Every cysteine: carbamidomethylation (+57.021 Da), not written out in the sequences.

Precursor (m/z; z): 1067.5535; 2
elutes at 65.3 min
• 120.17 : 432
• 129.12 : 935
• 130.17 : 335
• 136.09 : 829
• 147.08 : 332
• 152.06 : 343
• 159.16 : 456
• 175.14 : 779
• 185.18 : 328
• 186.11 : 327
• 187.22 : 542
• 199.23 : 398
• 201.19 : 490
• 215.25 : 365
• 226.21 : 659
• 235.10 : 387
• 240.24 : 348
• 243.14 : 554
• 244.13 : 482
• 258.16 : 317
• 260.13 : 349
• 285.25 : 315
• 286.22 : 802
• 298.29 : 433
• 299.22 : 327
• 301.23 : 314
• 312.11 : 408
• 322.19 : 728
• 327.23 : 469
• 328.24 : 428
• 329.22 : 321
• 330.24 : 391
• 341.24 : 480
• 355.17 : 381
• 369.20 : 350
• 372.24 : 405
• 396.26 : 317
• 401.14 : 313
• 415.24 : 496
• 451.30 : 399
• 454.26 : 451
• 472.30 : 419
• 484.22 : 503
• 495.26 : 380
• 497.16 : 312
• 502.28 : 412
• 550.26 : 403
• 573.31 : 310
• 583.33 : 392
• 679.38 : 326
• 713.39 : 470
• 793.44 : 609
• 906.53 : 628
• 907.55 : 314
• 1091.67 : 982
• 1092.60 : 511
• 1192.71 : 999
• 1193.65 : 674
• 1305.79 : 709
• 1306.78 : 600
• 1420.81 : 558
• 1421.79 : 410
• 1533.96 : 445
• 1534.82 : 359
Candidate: GDLESVLDLTGKLNEVEFR
Confidence: 99%
Lower-ranked matches: n/a
Molecular formula: C93H152N24O33
Calculated mass: 2133.0954 Da
Precursor mass error: -1.4 ppm
Intensity explained: 46%
Bonds covered: 15 of 18
Protein match: Phenylalanine--tRNA ligase beta subunit (pheT, Q8XE32)
Protein positions: 619-637
Measured neutral mass: 2133.092 Da
Order not fixed by the main ion series: G1-L3, G11-K12
Labelled peaks: 120.17 (F immonium); 175.14 (y1); 258.16 (a3); 286.22 (b3); 322.19 (y2); 415.24 (b4); 451.30 (y3); 484.22 (b5-H2O); 502.28 (b5); 550.26 (y4); 583.33 (b6-H2O); 679.38 (y5); 793.44 (y6); 906.53 (y7); 907.55 (y7 isotope); 1091.67 (y9); 1092.60 (y9 isotope); 1192.71 (y10); 1193.65 (y10 isotope); 1305.79 (y11); 1306.78 (y11 isotope); 1420.81 (y12); 1421.79 (y12 isotope); 1533.96 (y13); 1534.82 (y13 isotope)

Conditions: The sample is from Escherichia coli. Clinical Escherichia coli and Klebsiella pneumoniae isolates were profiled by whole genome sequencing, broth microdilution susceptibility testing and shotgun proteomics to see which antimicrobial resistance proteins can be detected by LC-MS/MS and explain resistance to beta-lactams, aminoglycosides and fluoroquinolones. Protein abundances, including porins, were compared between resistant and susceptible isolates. Overnight Mueller-Hinton II broth cultures pelleted; lysis in deoxycholate buffer with heat and sonication, reduction, alkylation, acetone precipitation, trypsin digestion; nano-LC C18 90-min gradient, Orbitrap Fusion Lumos DDA, HCD with ion trap MS/MS. The protease here was trypsin. Which instrument and fragmentation? Orbitrap Fusion Lumos and HCD. Fragment tolerance: 0.5 m/z.